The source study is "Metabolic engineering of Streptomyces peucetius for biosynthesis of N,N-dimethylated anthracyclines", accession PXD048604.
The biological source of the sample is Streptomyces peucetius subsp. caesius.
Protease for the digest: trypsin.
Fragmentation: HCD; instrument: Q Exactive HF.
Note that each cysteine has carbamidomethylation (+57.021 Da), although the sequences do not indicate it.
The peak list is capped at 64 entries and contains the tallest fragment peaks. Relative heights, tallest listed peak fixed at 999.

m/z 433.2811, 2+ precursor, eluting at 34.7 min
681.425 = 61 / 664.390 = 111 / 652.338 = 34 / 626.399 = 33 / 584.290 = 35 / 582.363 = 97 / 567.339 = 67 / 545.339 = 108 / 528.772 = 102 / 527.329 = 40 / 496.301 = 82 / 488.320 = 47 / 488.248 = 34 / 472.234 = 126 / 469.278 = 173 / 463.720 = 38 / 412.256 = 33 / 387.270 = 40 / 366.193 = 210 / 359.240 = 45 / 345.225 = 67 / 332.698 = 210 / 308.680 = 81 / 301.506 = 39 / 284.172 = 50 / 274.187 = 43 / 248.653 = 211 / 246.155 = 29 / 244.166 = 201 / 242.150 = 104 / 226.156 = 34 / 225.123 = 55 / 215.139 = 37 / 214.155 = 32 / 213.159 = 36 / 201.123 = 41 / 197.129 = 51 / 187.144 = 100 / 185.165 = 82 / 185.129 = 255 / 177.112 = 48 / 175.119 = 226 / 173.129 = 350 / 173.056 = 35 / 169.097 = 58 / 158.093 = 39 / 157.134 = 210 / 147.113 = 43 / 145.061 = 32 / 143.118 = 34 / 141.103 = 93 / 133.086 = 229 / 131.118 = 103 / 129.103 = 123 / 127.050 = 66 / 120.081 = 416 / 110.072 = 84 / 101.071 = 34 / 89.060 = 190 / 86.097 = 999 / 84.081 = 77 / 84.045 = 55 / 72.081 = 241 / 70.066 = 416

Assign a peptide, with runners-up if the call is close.
1) LAVLGPAPK (very strong, 99%)

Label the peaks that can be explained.
mz,ion
70.07,imm. P
72.08,imm. V
84.08,imm. K-NH3
86.10,imm. L/I
129.10,y1-H2O
147.11,y1
157.13,a2
185.13,b2
226.16,y2-H2O
244.17,y2
412.26,y4
469.28,y5
582.36,y6
681.43,y7

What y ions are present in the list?
y1, y2, y4, y5, y6 and y7.

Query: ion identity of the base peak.
m/z 86.097 corresponds to imm. L/I, i.e. the immonium ion of leucine or isoleucine.